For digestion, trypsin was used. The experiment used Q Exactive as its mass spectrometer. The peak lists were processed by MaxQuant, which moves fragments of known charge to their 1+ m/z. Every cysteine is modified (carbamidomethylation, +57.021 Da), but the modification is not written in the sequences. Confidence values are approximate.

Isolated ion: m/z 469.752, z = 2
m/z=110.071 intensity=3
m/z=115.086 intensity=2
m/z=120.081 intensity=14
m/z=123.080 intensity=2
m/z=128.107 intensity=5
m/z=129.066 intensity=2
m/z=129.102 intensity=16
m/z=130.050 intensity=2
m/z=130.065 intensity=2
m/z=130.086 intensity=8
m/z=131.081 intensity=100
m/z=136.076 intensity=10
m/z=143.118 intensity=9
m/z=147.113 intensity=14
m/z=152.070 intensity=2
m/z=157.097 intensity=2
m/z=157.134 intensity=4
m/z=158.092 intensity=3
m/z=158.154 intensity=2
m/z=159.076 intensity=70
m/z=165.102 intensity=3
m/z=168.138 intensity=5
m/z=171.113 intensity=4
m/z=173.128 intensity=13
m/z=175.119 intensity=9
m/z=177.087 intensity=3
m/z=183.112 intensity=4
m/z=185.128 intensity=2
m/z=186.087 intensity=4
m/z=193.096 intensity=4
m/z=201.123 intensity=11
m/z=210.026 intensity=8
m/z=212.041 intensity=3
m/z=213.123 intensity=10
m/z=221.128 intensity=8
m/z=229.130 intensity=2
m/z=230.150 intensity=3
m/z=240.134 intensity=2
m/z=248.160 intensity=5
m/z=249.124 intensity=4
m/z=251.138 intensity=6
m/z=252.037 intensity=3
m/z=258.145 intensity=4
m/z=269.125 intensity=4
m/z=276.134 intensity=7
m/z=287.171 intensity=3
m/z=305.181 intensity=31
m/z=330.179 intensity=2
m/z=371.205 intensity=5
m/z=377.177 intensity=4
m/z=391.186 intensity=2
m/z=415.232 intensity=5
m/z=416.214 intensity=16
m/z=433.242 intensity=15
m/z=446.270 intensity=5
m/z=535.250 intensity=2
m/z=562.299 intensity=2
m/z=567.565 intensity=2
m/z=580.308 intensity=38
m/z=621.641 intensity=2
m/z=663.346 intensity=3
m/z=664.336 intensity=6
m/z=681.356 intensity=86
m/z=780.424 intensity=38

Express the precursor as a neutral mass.
Evaluating 2 × (m/z − 1.00728) gives 937.489 Da.

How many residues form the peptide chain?
9 residues in total.

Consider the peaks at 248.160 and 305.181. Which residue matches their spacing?
The spacing comes out at 57.021. That corresponds to glycine (G), residue mass 57.021.

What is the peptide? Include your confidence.
SAVTFQGTK [99%]

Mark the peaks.
mz,ion
120.081,imm F
129.102,y1-H2O
130.086,y1-NH3
131.081,a2
143.118,AV-CO internal
147.113,y1
158.092,QG-CO internal
159.076,b2
171.113,AV internal
173.128,VT-CO internal
183.112,VT-H2O internal
186.087,QG internal
201.123,VT internal
221.128,TF-CO internal
230.150,a3
240.134,b3-H2O
248.160,y2
249.124,TF internal
258.145,b3
276.134,FQ internal
287.171,y3-H2O
305.181,y3
415.232,y4-H2O
416.214,y4-NH3
433.242,y4
562.299,y5-H2O
580.308,y5
663.346,y6-H2O
664.336,y6-NH3
681.356,y6
780.424,y7

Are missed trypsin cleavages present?
It has none.